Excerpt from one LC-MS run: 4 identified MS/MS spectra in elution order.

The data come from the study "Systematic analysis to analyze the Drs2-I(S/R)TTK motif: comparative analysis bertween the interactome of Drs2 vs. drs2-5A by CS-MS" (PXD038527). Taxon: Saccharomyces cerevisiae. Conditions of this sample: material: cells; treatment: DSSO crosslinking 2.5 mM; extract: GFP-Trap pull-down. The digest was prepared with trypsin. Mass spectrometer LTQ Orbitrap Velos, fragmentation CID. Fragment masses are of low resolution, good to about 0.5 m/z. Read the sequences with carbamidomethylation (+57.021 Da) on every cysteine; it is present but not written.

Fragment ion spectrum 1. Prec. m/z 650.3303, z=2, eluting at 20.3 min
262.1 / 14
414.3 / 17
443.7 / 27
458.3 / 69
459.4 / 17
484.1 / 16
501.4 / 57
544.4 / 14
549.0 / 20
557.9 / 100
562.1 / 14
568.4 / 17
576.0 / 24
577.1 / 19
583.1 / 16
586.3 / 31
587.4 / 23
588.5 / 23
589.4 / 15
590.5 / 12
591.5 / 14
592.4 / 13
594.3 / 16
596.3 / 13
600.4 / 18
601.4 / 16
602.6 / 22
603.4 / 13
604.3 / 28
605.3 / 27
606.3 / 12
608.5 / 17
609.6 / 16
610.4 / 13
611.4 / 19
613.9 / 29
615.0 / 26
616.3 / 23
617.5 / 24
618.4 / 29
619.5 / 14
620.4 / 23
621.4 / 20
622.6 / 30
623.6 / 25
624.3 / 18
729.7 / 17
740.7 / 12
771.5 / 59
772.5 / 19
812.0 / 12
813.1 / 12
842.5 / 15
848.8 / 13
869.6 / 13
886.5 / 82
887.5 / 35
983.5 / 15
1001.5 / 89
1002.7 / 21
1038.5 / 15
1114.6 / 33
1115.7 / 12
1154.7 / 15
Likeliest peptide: GQLN(+0.98)DGQKPVDK - 99%
Theoretical neutral mass: 1298.6466 Da; Cleavages seen: 7 of 11; Order not shown by the fragments: G1-Q2, G6-Q7, P9-V10, D11-K12
Fragment annotation: 557.9 (y10^2); 1001.5 (y9); 886.5 (y8); 458.3 (y4); 771.5 (y7); 501.4 (y9^2); 887.5 (y8+i); 1114.6 (y10); 586.3 (y5); 1002.7 (y9+i); 772.5 (y7+i); 414.3 (b4); 459.4 (y4+i); 842.5 (b8); 983.5 (y9-H2O); 1038.5 (b10); 262.1 (y2); 1115.7 (y10+i)

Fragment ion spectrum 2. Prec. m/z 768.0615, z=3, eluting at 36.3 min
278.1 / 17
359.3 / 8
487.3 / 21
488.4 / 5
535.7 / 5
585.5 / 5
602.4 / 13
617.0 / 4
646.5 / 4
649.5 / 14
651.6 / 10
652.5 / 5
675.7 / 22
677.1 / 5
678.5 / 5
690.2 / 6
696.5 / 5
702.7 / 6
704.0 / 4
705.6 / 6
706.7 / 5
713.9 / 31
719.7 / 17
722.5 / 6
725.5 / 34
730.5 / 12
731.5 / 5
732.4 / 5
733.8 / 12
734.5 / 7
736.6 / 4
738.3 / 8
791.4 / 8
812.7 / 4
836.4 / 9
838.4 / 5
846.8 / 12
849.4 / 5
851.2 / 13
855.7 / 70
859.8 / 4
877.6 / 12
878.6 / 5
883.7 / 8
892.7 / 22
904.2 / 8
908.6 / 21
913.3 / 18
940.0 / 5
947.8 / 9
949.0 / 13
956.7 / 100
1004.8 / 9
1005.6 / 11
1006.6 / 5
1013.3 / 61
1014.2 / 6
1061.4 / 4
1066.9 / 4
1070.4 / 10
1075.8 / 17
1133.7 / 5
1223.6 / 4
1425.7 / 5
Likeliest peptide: YNISDSRPHVQQFQN(+0.98)AIRK - 95%
Theoretical neutral mass: 2301.1614 Da; Cleavages seen: 14 of 18; Order not shown by the fragments: S6-R7, P8-H9, A16-R18
Fragment annotation: 956.7 (y16^2); 855.7 (y14^2); 1013.3 (y17^2); 675.7 (y17^3); 487.3 (y4); 908.6 (b15^2); 913.3 (y15^2); 278.1 (b2); 719.7 (b18^3); 649.5 (b11^2); 851.2 (b14^2); 602.4 (y5); 733.8 (y12^2); 730.5 (y6); 877.6 (y7); 1005.6 (y8); 1070.4 (y18^2); 836.4 (b7); 904.2 (y15-H2O^2); 1133.7 (y9); 488.4 (y4+i); 731.5 (y6+i); 878.6 (y7+i); 1006.6 (y8+i); 1425.7 (b12); 617.0 (y10^2)

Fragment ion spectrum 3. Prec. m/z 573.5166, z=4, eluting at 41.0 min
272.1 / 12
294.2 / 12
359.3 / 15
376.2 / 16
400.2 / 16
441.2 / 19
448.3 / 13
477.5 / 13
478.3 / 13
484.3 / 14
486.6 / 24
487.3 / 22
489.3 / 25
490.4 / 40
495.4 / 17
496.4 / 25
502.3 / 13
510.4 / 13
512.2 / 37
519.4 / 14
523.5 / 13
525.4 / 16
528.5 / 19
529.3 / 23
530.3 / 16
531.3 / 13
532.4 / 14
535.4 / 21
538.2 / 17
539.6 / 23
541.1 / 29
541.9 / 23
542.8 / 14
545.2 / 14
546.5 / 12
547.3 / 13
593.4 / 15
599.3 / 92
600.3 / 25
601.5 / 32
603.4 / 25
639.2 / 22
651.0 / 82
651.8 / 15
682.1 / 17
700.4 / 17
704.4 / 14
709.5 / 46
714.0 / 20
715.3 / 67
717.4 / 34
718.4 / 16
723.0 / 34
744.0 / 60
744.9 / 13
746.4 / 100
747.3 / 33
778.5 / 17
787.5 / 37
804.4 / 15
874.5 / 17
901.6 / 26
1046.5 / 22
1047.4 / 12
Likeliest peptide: TMDKHTNDIEDWSNNIQTK as its M+1 isotope - 99%
Theoretical neutral mass: 2289.0332 Da; Cleavages seen: 8 of 18; Order not shown by the fragments: T1-E10, Q17-T18
Fragment annotation: 651.0 (b11^2); 715.3 (b18^3); 744.0 (b12^2); 787.5 (b13^2); 717.4 (y6); 601.5 (b15^3); 901.6 (b15^2); 603.4 (y5); 489.3 (y4); 376.2 (y3); 718.4 (y6+i); 593.4 (b10^2); 359.3 (y6^2 or y3-NH3); 804.4 (y7)

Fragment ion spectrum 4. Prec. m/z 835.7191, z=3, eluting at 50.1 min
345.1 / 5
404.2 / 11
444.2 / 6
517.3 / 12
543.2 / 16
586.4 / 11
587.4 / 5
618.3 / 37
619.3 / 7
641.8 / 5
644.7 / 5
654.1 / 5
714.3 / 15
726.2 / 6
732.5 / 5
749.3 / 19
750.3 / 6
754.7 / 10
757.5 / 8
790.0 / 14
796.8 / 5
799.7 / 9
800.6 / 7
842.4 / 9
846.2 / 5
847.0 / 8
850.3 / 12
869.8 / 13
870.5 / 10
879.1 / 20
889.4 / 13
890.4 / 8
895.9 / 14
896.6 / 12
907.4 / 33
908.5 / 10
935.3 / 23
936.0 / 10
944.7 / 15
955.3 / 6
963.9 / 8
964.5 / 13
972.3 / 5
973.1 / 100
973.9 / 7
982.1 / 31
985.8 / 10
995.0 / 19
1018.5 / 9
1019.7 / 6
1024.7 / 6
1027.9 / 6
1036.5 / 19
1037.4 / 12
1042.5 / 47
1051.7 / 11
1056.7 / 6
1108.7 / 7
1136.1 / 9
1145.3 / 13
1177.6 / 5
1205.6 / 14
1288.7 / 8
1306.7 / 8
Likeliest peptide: VVSEQPN(+0.98)SSLYTYEGTMTLNDR - 95%
Theoretical neutral mass: 2504.1377 Da; Cleavages seen: 13 of 21; Order not shown by the fragments: V1-Q5, P6-S8, S9-L10, D21-R22
Fragment annotation: 973.1 (y17-H2O^2); 1042.5 (b10); 618.3 (y5); 907.4 (y8); 982.1 (y17^2); 879.1 (b16^2); 995.0 (b18^2); 1036.5 (y9); 749.3 (y6); 543.2 (b5); 944.7 (b17^2); 1205.6 (b11); 889.4 (y8-H2O); 517.3 (y4); 1037.4 (y9+i); 850.3 (y7); 1051.7 (b19^2); 404.2 (y3); 908.5 (y8+i); 1018.5 (y9-H2O); 842.4 (b8); 799.7 (b14^2); 1306.7 (b12); 1288.7 (b12-H2O); 619.3 (y5+i); 1108.7 (b20^2); 750.3 (y6+i); 641.8 (y11-H2O^2)